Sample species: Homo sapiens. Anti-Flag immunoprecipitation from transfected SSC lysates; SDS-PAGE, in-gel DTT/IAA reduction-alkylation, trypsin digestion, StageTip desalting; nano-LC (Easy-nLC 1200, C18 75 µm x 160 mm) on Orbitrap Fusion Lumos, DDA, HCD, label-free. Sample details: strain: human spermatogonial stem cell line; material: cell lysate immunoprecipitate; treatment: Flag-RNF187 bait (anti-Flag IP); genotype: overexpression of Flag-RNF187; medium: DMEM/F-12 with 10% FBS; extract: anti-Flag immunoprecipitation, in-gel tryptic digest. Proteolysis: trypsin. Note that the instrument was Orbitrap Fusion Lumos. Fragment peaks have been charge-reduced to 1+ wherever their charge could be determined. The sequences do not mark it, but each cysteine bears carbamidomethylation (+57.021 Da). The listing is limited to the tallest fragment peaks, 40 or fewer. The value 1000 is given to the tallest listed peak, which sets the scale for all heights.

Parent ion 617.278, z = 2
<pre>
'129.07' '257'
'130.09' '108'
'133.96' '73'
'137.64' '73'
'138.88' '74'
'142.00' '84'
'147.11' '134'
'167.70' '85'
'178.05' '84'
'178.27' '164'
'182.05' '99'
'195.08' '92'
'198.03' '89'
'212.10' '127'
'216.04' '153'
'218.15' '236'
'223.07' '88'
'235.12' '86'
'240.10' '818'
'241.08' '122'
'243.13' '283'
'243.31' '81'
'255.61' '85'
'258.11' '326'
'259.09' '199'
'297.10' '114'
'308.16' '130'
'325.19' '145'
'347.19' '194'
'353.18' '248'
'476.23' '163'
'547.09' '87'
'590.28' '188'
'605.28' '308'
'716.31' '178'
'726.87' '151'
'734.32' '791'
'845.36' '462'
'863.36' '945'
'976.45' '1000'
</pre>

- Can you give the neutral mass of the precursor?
  1232.541 Da, i.e. (m/z − 1.00728) × 2.

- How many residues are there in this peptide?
  Residue count: 10.

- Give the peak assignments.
    147.11 y_1 +K
  218.15 y_2 +A
  347.19 y_3 +E
  476.23 y_4 +E
  605.28 y_5 +E
  734.32 y_6 +E
  863.36 y_7 +E
  976.45 y_8 +L
  258.11 b_2 +EQ
  130.09 y_1-NH3
  716.31 y_6-H2O
  845.36 y_7-H2O
  240.10 b_2-H2O
  241.08 b_2-NH3
  353.18 b_3-H2O
  243.13 internal-LE
  259.09 internal-EE

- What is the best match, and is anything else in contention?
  {"EQLEEEEEAK": 0.99}

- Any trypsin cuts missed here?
  None.

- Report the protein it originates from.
  Myosin-9 (MYH9, P35579), residues 1343 to 1352.

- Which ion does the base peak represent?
  The peak at m/z 976.45 is the ion y_8, which here means the last 8 residues (LEEEEEAK), charge 1+.

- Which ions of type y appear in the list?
  y1, y2, y3, y4, y5, y6, y7 and y8.